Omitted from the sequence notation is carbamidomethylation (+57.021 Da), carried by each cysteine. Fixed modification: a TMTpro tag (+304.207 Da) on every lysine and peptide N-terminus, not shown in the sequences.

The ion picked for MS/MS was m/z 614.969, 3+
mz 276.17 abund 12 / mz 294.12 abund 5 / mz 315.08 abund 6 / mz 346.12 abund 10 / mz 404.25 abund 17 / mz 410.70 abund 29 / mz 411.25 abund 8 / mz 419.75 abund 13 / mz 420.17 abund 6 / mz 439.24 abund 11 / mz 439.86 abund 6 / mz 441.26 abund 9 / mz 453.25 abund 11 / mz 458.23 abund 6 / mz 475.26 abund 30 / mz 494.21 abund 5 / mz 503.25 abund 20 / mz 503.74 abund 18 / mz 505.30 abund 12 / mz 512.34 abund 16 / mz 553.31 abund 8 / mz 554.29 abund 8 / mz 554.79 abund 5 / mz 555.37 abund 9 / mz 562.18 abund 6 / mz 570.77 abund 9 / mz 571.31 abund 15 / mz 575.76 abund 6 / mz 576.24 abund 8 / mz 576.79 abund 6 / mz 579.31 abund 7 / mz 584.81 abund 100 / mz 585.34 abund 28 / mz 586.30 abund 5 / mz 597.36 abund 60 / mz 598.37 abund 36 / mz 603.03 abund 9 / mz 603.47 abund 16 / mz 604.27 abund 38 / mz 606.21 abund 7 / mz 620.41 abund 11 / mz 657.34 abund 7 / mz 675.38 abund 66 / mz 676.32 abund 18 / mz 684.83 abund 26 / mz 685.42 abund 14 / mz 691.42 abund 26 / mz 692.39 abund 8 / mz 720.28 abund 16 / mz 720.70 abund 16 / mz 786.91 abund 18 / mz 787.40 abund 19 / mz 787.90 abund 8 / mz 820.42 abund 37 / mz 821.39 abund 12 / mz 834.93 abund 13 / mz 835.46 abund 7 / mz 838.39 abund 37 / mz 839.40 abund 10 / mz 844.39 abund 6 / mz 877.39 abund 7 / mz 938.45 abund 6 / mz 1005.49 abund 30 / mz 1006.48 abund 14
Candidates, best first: {"EAWEGQYAEAQTR": "99%"}
PTMs: only the fixed ones | Monoisotopic mass: 1841.8869 Da | From protein: Small ribosomal subunit protein bS1 (KY5_1952c, A0A291Q595) | Residues: 420-432 | Precursor neutral mass: 1841.885 Da | Residues whose order the peaks leave open: E1-A2
Assignments: b7^2 (584.81); y6 (675.38); y5 (604.27); b4 (820.42); y7 (838.39); y4 (475.26); b6 (1005.49); y7-H2O^2 or b4^2 (410.70); b3 (691.42); b9^2 (684.83); b6^2 or y9-H2O^2 (503.25); y6 isotope (676.32); y3 (404.25); b10^2 (720.28); y9^2 (512.34); b6 isotope (1006.48); b12^2 (834.93); y7^2 (419.75); b4 isotope (821.39); y2 (276.17); b2 (505.30); b8^2 (620.41); y7 isotope (839.40); b3 isotope (692.39); y6-H2O (657.34); b5 (877.39); b7-H2O^2 (575.76); y4-NH3 (458.23); b6-H2O^2 (494.21)

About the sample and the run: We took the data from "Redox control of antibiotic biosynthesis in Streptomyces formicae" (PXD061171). The sample material stems from Streptomyces formicae. Conditions of this sample: material: whole-cell biomass; medium: SFM agar; time: 5 days growth. The peptides come from proteins digested with trypsin. Mass spectrometer Orbitrap Eclipse, fragmentation CID. MS2 resolution: low (0.5 m/z tolerance).